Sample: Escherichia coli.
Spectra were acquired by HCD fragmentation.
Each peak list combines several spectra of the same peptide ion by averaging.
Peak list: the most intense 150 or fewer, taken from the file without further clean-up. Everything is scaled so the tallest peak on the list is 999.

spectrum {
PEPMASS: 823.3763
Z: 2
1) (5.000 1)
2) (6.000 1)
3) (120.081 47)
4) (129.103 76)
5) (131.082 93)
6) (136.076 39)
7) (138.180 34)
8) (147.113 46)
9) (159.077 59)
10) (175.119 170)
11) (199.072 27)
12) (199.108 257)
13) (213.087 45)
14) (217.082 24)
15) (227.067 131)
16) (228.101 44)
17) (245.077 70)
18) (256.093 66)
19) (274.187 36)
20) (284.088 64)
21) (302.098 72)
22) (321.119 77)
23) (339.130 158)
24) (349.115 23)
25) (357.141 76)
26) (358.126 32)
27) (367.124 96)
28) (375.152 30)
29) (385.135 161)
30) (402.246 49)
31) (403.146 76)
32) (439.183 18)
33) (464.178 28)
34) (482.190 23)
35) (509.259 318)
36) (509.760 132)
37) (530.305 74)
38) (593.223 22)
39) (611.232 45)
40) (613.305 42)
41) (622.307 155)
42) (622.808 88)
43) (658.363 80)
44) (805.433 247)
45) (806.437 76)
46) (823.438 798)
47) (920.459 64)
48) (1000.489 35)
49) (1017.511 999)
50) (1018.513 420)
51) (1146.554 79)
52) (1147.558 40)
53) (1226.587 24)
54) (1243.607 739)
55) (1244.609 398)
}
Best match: EDGTPEPDFQQQVR
Estimated probability: 0.99
Modifications: none | Intensity explained: 77% | From protein: RutC family protein YjgH (yjgH, P39332) | Residues: 41-54
Identified fragments: Imm-F at 120.081, int(GT-CO) at 131.082, int(GT) at 159.077, y1 at 175.119, int(TP) at 199.108, int(PD) at 213.087, a2 at 217.082, b2-H2O at 227.067, b2 at 245.077, y2 at 274.187, b3-H2O at 284.088, b3 at 302.098, a4 at 375.152, b4-H2O at 385.135, y3 at 402.246, b4 at 403.146, int(PEPD) at 439.183, b5-H2O at 482.190, y8++ at 509.259, y8++ M+1 at 509.760, y4 at 530.305, b6-H2O at 611.232, y10-H2O++ at 613.305, y10++ at 622.307, y10++ M+1 at 622.808, y5 at 658.363, y6 at 805.433, y6 M+1 at 806.437, y7 at 920.459, y8-NH3 at 1000.489, y8 at 1017.511, y8 M+1 at 1018.513, y9 at 1146.554, y9 M+1 at 1147.558, y10-NH3 at 1226.587, y10 at 1243.607, y10 M+1 at 1244.609